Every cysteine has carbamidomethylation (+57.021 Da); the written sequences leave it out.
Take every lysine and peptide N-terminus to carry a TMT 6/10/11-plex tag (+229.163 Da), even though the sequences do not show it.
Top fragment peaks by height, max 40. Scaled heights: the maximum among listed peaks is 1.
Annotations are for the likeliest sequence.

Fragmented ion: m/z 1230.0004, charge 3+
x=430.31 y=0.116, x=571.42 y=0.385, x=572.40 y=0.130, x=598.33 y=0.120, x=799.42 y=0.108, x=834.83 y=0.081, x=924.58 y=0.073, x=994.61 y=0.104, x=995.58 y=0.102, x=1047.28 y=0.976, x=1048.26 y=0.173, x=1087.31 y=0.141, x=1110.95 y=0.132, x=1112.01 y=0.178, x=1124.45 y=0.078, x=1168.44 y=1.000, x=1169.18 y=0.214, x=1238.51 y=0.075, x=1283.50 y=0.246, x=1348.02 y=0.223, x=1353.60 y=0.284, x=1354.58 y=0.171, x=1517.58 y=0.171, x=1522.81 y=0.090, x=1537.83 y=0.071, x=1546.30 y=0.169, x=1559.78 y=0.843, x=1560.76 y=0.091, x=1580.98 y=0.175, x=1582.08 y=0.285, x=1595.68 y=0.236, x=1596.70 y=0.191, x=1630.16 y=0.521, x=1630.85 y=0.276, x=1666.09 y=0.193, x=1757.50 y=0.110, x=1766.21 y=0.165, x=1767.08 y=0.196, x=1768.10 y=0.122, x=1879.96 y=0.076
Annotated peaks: b2+ at 430.31 | y5+ at 571.42 | y5+ 13C at 572.40 | b4+ at 598.33 | y15++ at 799.42 | y16++ at 834.83 | b8+ at 994.61 | y20++ at 1047.28 | y31+++ at 1087.31 | y32+++ at 1110.95 | y21++ at 1112.01 | y22++ at 1168.44 | b10+ at 1238.51 | y24++ at 1283.50 | y25++ at 1348.02 | b11+ at 1353.60 | b11+ 13C at 1354.58 | y28++ at 1517.58 | y29++ at 1546.30 | b28++ at 1559.78 | y15-NH3+ or y30++ at 1580.98 | b13+ at 1595.68 | b13+ 13C at 1596.70 | y31++ at 1630.16 | b32++ at 1757.50
Leading candidate: EAPAGPLEEDDLEPLTLAPAPAPRPPQDLIGLR
Chance of being right: 0.90
Mods: only the fixed ones | Chemical formula: C162[13C]4H268N41[15N]O52 | Calculated monoisotopic mass: 3686.9722 Da | Precursor mass error: +1.9 ppm | Protein's organism: Homo sapiens | Precursor neutral mass: 3686.979 Da | Order taken from the database: P3-A4, P6-E8, P14-L17, P19-D28, L29-L32

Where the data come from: The sample is from Homo sapiens. The protease used was trypsin. The fragmentation method was CID, and the measurements were made on Orbitrap Fusion Lumos. Fragment m/z values are accurate only to about 0.5.